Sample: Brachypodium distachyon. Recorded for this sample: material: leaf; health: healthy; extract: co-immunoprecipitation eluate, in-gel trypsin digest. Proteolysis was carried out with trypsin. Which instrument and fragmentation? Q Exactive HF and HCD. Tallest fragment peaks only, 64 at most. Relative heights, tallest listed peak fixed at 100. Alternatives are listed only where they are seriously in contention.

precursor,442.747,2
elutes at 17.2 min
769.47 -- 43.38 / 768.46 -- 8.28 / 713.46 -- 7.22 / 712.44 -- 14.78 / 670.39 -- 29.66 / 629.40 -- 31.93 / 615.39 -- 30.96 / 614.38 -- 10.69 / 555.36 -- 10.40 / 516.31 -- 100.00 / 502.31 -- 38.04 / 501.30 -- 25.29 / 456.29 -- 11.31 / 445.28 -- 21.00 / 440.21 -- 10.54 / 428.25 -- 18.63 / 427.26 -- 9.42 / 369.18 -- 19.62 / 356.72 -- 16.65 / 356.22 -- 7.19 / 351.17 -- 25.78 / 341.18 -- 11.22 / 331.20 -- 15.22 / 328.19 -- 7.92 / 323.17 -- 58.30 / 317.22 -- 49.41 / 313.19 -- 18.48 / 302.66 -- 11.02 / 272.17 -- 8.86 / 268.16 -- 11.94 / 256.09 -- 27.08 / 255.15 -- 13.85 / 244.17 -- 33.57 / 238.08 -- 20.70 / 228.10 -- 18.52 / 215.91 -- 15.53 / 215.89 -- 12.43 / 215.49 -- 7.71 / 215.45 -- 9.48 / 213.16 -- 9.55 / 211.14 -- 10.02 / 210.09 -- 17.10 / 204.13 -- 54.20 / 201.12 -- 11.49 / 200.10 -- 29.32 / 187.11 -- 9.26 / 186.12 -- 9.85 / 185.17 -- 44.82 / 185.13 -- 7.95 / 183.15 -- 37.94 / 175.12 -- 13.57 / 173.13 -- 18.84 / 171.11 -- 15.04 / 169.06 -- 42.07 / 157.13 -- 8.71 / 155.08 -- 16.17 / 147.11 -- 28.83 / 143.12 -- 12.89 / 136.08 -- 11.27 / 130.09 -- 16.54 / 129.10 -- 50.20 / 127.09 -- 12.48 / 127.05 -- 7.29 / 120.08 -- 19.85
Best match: AN(-17.03)SLAQLGK 75%
Assignments:
| m/z | ion |
|---|---|
| 147.11 | y1 |
| 204.13 | y2 |
| 317.22 | y3 |
| 445.28 | y4 |
| 516.31 | y5 |
| 629.40 | y6 |
| 169.06 | b2 |
| 256.09 | b3 |
| 369.18 | b4 |
| 440.21 | b5 |
| 129.10 | y1-H2O |
| 130.09 | y1-NH3 |
| 186.12 | y2-H2O |
| 187.11 | y2-NH3 |
| 427.26 | y4-H2O |
| 428.25 | y4-NH3 |
| 238.08 | b3-H2O |
| 351.17 | b4-H2O |
| 228.10 | a3 |
| 341.18 | a4 |
| 313.19 | int. LAQ |